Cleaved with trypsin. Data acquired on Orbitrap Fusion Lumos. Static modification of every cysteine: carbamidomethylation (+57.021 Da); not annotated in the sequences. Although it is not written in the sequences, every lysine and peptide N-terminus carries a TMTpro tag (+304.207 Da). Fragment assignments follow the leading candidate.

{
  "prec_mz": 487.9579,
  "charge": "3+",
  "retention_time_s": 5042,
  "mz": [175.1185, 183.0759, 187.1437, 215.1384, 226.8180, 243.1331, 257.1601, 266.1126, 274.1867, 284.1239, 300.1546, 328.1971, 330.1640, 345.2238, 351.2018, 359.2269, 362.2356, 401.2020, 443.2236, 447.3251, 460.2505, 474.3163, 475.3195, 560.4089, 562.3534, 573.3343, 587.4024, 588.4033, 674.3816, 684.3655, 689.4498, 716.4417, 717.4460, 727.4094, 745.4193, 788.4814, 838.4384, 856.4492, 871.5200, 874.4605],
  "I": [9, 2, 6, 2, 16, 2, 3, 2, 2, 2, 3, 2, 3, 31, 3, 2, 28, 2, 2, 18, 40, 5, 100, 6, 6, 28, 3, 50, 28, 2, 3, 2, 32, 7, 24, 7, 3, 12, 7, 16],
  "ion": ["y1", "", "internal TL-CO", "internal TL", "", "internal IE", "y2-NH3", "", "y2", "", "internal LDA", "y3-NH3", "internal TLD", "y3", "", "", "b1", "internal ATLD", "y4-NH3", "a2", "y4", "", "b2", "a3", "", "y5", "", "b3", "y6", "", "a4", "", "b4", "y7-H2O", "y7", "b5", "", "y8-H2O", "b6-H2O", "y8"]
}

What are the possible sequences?
GLIEATLDAVR, probability 99%

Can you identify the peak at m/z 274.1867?
Ion: y2. m/z: 274.1867. Corresponds to the last 2 residues (VR), charge 1+.